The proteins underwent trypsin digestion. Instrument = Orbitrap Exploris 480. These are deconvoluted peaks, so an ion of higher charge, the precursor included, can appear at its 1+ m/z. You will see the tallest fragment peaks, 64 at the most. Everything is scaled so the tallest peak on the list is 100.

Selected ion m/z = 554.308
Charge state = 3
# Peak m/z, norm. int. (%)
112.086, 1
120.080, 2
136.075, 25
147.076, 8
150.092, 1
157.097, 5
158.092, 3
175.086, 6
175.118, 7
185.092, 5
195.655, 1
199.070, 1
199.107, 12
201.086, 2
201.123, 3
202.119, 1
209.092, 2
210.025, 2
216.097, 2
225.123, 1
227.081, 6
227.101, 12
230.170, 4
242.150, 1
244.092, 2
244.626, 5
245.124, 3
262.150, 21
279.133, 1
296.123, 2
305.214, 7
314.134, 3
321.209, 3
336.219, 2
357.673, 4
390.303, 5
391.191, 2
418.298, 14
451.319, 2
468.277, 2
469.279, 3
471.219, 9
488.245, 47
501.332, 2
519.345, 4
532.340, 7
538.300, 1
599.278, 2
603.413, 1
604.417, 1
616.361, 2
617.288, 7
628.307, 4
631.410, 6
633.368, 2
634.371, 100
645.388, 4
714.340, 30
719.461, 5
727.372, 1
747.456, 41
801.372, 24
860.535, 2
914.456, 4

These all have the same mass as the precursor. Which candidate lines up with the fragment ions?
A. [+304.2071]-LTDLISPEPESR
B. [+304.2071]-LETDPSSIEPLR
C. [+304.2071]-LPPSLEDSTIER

Best fit: A
Matching b and y ions: 15 for A, 2 for B and 2 for C.

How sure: 0.99
Assigned peaks: 112.086 -> imm. R-NH3; 157.097 -> internal SP-CO; 158.092 -> y1-NH3; 175.118 -> y1; 185.092 -> internal SP; 199.107 -> internal PE-CO; 201.123 -> internal IS; 209.092 -> internal PE-H2O; 227.101 -> internal PE; 244.626 -> y4^2+; 245.124 -> y2-NH3; 262.150 -> y2; 296.123 -> internal SPE-H2O; 305.214 -> tag ion; 314.134 -> internal SPE; 357.673 -> y6^2+; 390.303 -> a1; 391.191 -> y3; 418.298 -> b1; 471.219 -> y4-NH3; 488.245 -> y4; 501.332 -> b2-H2O; 519.345 -> b2; 599.278 -> y5-H2O; 616.361 -> b3-H2O; 617.288 -> y5; 634.371 -> b3; 714.340 -> y6; 719.461 -> a4; 747.456 -> b4; 801.372 -> y7; 860.535 -> b5; 914.456 -> y8